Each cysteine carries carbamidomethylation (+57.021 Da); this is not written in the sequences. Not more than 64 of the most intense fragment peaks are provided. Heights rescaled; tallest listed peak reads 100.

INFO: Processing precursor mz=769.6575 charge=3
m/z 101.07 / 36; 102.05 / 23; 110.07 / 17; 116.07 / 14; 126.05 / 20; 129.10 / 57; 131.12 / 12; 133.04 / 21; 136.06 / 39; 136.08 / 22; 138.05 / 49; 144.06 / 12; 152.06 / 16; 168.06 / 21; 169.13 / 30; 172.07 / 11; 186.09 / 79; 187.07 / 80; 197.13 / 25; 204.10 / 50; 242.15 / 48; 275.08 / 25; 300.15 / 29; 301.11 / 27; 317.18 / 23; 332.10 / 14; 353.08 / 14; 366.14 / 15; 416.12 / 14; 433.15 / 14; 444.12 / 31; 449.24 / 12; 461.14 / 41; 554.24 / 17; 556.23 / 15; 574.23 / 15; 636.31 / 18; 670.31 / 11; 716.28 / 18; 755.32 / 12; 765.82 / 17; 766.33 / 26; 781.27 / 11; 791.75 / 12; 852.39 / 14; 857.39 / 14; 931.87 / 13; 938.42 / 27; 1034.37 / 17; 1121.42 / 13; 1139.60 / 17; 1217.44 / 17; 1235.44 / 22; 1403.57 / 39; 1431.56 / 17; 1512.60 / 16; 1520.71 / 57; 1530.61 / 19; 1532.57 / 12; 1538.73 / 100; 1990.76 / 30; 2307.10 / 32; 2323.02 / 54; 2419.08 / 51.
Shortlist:
- EGGKDSCQGDSGGPVVCNGELQG, probable
Molecular formula: C89H143N29O39S2
Calculated monoisotopic mass: 2305.9539 Da
Error: -1.4 ppm
Backbone bonds with an ion: 8 of 22
Precursor neutral mass: 2305.951 Da
Peak assignments: immonium Q = 101.07; a1 = 102.05; immonium C(cam) = 133.04; y2-18 = 186.09; b2 = 187.07; y2 = 204.10; y3-17 = 300.15; y3 = 317.18; CNG internal = 332.10; SCQG internal = 433.15; CQGD internal = 461.14; b6-18 = 556.23; b15(2+) = 716.28; b16(2+) = 765.82; b10 = 1034.37; b11 = 1121.42; b13-18 = 1217.44; b13 = 1235.44; a15 = 1403.57; b15 = 1431.56; b16 = 1530.61; b20 = 1990.76

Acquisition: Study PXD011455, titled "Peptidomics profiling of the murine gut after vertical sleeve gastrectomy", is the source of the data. The sample under study is from Mus musculus. The sample: extract: 80% acetonitrile supernatant, HLB solid phase extraction, reduced and alkylated peptides. Protease: none. The mass spectrometer used for acquisition was Q Exactive.